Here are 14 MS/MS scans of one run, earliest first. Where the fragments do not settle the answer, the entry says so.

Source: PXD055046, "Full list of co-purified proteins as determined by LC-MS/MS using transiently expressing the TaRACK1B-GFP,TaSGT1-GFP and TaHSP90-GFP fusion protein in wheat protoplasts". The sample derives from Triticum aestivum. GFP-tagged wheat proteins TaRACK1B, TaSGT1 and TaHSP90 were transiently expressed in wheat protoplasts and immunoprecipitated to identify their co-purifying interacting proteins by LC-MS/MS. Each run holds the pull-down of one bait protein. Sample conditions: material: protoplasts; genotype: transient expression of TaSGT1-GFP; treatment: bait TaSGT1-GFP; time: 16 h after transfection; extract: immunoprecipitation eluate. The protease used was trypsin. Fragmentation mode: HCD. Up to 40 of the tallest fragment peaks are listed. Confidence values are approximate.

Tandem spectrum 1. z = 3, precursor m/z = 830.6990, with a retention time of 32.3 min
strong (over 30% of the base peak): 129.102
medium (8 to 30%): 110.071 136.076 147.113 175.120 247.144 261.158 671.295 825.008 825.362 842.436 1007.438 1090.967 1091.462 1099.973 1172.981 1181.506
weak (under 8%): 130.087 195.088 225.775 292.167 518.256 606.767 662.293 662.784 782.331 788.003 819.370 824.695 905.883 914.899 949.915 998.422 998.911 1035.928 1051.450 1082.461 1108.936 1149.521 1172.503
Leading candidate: KYGQDATNVGDEGGFAPNIQENK with a calcium ion in place of two protons (+37.947 Da); the site is not settled (low)
Precursor neutral mass: 2489.075 Da
Fragment annotation: 129.102 y1-H2O, 130.087 y1-NH3, 136.076 imm Y, 147.113 y1, 261.158 y2, 292.167 b2, 518.256 y4, 662.293 y12-H2O++, 662.784 y12-NH3++, 671.295 y12++, 788.003 y22+++, 824.695 precursor-H2O+++, 842.436 y7, 905.883 y17-NH3++, 949.915 y18++, 998.422 y19-H2O++, 998.911 y19-NH3++, 1007.438 y19++, 1090.967 y21-H2O++, 1091.462 y21-NH3++, 1099.973 y21++, 1149.521 b11, 1172.503 b22++, 1172.981 y22-NH3++, 1181.506 y22++

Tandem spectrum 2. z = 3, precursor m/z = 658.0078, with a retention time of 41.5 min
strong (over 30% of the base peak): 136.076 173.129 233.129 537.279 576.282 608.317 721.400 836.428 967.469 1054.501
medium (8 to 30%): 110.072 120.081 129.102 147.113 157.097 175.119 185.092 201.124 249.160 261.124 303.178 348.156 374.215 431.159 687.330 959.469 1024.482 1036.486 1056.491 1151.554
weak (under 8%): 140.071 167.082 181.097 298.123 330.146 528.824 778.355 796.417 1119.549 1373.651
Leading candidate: SIVVTVN[Deamidated]GEIYNHEQLR (medium)
Precursor neutral mass: 1971.002 Da
Fragment annotation: 110.072 imm H, 136.076 imm Y, 173.129 a2, 175.119 y1, 201.124 b2, 687.330 y11++, 796.417 y6, 959.469 y7, 1373.651 y11

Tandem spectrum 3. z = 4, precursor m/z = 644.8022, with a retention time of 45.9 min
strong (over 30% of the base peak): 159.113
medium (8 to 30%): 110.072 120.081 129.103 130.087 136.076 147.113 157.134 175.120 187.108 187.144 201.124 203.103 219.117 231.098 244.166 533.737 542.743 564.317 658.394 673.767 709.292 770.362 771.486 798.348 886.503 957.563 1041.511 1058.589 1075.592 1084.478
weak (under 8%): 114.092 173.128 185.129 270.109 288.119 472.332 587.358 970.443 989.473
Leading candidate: SVEM[Oxidation]HHESLLEALPGDNVGFNVK with a potassium ion in place of a proton (+37.956 Da); the site is not settled (very low)
Precursor neutral mass: 2575.180 Da
Fragment annotation: 110.072 imm H, 120.081 imm F, 129.103 y1-H2O, 130.087 y1-NH3, 147.113 y1, 159.113 a2, 187.108 b2, 270.109 int. PGD, 533.737 b9++, 564.317 y5, 709.292 b12++

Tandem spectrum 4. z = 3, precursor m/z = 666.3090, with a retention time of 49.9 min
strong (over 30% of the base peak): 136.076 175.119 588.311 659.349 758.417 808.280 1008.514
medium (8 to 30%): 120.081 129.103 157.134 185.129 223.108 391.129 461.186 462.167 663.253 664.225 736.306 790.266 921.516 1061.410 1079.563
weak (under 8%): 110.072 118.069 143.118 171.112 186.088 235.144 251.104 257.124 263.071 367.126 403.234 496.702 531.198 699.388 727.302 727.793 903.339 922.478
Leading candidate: LAIIDPASGDQPLYNEDK with a calcium ion in place of two protons (+37.947 Da) (unlocalised) (very low)
Precursor neutral mass: 1995.905 Da
Fragment annotation: 129.103 y1-H2O, 136.076 imm Y, 157.134 a2, 185.129 b2, 727.302 y13-H2O++, 727.793 y13-NH3++, 736.306 y13++

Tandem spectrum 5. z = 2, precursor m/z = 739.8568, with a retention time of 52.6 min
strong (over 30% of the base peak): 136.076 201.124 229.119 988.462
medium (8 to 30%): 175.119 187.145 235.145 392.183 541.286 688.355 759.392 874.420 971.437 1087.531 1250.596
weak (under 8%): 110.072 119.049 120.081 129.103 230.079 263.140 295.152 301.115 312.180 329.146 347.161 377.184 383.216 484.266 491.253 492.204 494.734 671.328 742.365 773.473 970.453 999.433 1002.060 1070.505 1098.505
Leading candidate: DLYVNDAFGTAHR (high)
Modified residues: none | Mass error: +2.7 ppm | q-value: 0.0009 | Precursor neutral mass: 1477.699 Da | Residues whose order the peaks leave open: D1-L2
Fragment annotation: 110.072 imm H, 120.081 imm F, 136.076 imm Y, 175.119 y1, 201.124 a2, 229.119 b2, 230.079 int. ND, 235.145 int. YV-CO, 263.140 int. YV, 295.152 y2-NH3, 301.115 int. NDA, 312.180 y2, 329.146 int. VND, 377.184 int. YVN, 383.216 y3, 392.183 b3, 484.266 y4, 491.253 b4, 494.734 y9++, 541.286 y5, 671.328 y6-NH3, 688.355 y6, 742.365 y7-NH3, 759.392 y7, 874.420 y8, 970.453 y9-H2O, 971.437 y9-NH3, 988.462 y9, 1070.505 y10-NH3, 1087.531 y10, 1250.596 y11

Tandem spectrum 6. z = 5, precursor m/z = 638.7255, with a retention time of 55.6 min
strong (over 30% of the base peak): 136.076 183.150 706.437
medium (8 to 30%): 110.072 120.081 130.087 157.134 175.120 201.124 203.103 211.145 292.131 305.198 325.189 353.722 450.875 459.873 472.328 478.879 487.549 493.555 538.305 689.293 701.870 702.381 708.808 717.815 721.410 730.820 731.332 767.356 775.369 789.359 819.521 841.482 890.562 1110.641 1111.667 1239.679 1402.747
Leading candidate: TTGIVLDSGDGVSHTVPIYEGYALPHAILR + a potassium ion in place of a proton (+37.956 Da) (site open) (low)
Precursor neutral mass: 3188.591 Da
Fragment annotation: 110.072 imm H, 136.076 imm Y, 175.120 y1, 183.150 int. PI-CO, 201.124 int. TV, 203.103 b2, 211.145 int. PI, 292.131 int. GYA, 305.198 y5++, 353.722 y6++, 472.328 y4, 538.305 y14+++, 689.293 b14++, 701.870 y12++, 706.437 y6, 730.820 b15-H2O++, 789.359 b16++, 819.521 y7, 890.562 y8, 1110.641 y10, 1239.679 y11, 1402.747 y12

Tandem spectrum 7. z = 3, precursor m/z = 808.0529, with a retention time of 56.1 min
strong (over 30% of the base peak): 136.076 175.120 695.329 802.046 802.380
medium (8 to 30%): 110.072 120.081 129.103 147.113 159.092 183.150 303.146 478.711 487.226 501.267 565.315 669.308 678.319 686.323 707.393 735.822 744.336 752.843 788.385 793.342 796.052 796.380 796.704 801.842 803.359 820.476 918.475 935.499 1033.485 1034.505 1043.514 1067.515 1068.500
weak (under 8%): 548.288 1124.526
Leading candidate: YRVENLYEGPLDDIYANAIR and a potassium ion in place of a proton (+37.956 Da), position not fixed by the fragments (low)
Precursor neutral mass: 2421.137 Da
Fragment annotation: 136.076 imm Y, 175.120 y1, 303.146 b2-NH3, 548.288 b4, 669.308 y12-H2O++, 678.319 y12++, 707.393 y6, 735.822 b12-NH3++, 744.336 b12++, 793.342 b13-NH3++, 801.842 b13++, 802.046 precursor-H2O+++, 802.380 precursor-NH3+++, 820.476 y7, 918.475 y8-NH3, 935.499 y8, 1067.515 b8, 1124.526 b9

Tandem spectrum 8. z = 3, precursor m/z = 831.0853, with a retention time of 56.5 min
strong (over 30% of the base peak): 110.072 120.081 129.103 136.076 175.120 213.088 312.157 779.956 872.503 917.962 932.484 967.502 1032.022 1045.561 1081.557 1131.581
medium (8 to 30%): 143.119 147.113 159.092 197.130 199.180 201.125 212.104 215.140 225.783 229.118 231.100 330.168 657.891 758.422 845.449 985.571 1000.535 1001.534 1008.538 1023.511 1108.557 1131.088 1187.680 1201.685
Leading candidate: ETVVEVPNVSWEDIGGLENVKR, carrying a sodium ion in place of a proton (+21.982 Da) at an undetermined site (low)
Precursor neutral mass: 2490.234 Da
Fragment annotation: 159.092 imm W, 175.120 y1, 197.130 int. VP, 201.125 int. TV, 212.104 int. PN, 213.088 b2-H2O, 229.118 int. VE, 231.100 b2, 312.157 b3-H2O, 330.168 b3, 872.503 y8, 917.962 y16++, 967.502 b9, 985.571 y9, 1023.511 y18-NH3++, 1032.022 y18++, 1081.557 y19++, 1131.088 y20++, 1131.581 y20++ iso1

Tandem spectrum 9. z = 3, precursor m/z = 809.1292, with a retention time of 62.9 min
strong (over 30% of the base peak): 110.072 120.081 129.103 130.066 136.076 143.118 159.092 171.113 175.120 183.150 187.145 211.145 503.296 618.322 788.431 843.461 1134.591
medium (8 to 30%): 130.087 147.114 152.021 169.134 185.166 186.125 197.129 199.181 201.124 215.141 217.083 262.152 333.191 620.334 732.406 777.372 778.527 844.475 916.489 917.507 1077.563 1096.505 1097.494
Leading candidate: KLNLPVLPTTTIGSFPQ[Deamidated]TVELR (low)
Precursor neutral mass: 2424.366 Da
Fragment annotation: 120.081 imm F, 175.120 y1, 778.527 b7, 843.461 y7, 1077.563 y9, 1134.591 y10

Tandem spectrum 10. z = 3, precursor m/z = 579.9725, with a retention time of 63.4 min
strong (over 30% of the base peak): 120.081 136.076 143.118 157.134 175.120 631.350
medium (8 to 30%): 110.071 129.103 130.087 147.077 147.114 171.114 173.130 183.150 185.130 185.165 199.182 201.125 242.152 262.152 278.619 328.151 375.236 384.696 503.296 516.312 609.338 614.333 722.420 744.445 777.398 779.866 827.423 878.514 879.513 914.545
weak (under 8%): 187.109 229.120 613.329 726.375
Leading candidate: unknown
Precursor neutral mass: 1736.896 Da

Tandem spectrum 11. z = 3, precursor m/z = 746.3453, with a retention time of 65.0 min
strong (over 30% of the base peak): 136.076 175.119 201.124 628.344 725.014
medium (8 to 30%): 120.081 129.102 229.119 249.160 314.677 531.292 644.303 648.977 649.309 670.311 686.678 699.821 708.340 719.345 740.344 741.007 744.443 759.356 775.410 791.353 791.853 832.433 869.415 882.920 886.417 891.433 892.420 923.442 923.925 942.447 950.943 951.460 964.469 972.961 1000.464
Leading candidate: no reliable match
Precursor neutral mass: 2236.014 Da

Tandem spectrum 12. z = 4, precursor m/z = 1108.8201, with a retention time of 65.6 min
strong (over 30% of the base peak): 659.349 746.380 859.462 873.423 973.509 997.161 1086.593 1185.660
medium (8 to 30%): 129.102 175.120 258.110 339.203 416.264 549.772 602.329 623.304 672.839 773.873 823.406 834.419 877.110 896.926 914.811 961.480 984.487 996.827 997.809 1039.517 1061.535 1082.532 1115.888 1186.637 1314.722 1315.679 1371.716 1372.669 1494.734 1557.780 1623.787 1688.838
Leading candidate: IRDSYTHPQFVSDVM[Oxidation]KPLQIEQLMDQEVINLSGGELQR at M+2 (fairly high)
Modified residues: oxidation on M15 | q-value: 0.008 | Precursor neutral mass: 4431.251 Da (M+2 peak) | Residues whose order the peaks leave open: I1-H7, P8-Q9, S12-D13, K16-E21, G34-E35, L36-Q37
Fragment annotation: 175.120 y1, 258.110 int. EQ, 339.203 int. PLQ, 416.264 y3, 549.772 b9++, 602.329 y5, 623.304 b10++, 659.349 y6, 672.839 b11++, 746.380 y7, 773.873 b13++, 823.406 b14++, 834.419 b21+++, 859.462 y8, 873.423 b7, 877.110 b22+++, 896.926 b15++, 914.811 b23+++, 973.509 y9, 996.827 b25+++, 997.161 b25+++ iso1, 1039.517 b26+++, 1082.532 b27+++, 1086.593 y10, 1185.660 y11, 1314.722 y12, 1371.716 b23++, 1494.734 b25++, 1557.780 y14, 1688.838 y15

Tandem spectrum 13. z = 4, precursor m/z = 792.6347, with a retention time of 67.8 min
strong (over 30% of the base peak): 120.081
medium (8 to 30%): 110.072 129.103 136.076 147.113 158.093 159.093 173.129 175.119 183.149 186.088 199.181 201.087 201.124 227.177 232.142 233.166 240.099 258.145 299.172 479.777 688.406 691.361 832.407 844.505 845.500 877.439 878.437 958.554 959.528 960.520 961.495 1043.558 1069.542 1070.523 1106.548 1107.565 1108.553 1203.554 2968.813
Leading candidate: ILGMGDVLSFVEQAQQVM[Oxidation]NQEDAEELQK at M+2 (very low) / ILGM[Oxidation]GDVLSFVEQAQQVMNQEDAEELQK at M+2 (very low)
The peaks do not settle the modification site.
Precursor neutral mass: 3166.510 Da (M+2 peak)
Fragment annotation under the best match: 120.081 imm F, 129.103 y1-H2O, 147.113 y1, 199.181 a2, 227.177 b2, 258.145 y2-NH3, 832.407 y7, 1203.554 y10

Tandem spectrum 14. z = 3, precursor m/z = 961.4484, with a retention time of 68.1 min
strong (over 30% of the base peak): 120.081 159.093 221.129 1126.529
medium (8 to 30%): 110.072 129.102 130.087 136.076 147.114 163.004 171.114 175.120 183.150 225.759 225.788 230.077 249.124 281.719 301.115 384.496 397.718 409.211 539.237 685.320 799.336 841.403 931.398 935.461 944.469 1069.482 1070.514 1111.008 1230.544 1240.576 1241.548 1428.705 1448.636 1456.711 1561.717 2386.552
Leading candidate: TFNDALDTTQTIIWNGPMGVFEFDK and a sodium ion in place of a proton (+21.982 Da), position not fixed by the fragments (fairly high)
Precursor neutral mass: 2881.323 Da
Fragment annotation: 120.081 imm F, 129.102 y1-H2O, 130.087 y1-NH3, 147.114 y1, 159.093 imm W, 221.129 a2, 230.077 int. ND, 249.124 b2, 301.115 int. NDA, 409.211 y3, 685.320 y5, 799.336 b7, 841.403 y7, 1069.482 y9, 1111.008 y19++, 1126.529 y10, 1230.544 b11, 1240.576 y11, 1428.705 a13, 1456.711 b13